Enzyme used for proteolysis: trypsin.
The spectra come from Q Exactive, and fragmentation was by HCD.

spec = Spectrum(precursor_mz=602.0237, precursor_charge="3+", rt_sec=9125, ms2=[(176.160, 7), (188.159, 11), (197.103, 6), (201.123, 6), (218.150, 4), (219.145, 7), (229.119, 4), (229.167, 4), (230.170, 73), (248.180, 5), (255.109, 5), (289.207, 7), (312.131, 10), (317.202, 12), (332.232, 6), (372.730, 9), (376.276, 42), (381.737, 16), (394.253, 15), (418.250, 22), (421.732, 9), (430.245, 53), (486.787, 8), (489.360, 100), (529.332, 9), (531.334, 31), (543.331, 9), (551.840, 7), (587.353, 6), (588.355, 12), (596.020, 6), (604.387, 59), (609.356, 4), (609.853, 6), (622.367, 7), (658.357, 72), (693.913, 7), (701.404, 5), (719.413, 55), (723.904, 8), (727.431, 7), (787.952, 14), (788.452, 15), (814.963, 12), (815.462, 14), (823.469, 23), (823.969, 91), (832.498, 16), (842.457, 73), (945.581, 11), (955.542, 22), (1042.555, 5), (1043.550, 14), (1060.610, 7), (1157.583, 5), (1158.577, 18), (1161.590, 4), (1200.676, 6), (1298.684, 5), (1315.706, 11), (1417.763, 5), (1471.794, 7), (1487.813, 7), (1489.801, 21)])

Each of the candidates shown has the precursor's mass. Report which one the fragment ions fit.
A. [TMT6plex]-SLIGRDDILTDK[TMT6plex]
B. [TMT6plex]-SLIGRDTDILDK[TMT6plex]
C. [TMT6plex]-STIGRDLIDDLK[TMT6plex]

C ([TMT6plex]-STIGRDLIDDLK[TMT6plex]). Matching b and y ions: 2 for A, 6 for B and 19 for C.

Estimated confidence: secure, 99%
Labelled peaks: 201.123 -> int. DL-28; 229.119 -> int. DL; 230.170 -> cleaved tag; 289.207 -> a1; 317.202 -> b1; 372.730 -> b5(2+); 376.276 -> y1; 418.250 -> b2; 421.732 -> b6-17(2+); 430.245 -> b6(2+); 486.787 -> b7(2+); 489.360 -> y2; 531.334 -> b3; 543.331 -> b8(2+); 588.355 -> b4; 596.020 -> prec-18(3+); 604.387 -> y3; 658.357 -> b10(2+); 693.913 -> y10(2+); 701.404 -> y4-18; 719.413 -> y4; 727.431 -> b5-17; 832.498 -> y5; 842.457 -> b6-17; 945.581 -> y6; 955.542 -> b7-17; 1060.610 -> y7; 1200.676 -> b9; 1298.684 -> b10-17; 1315.706 -> b10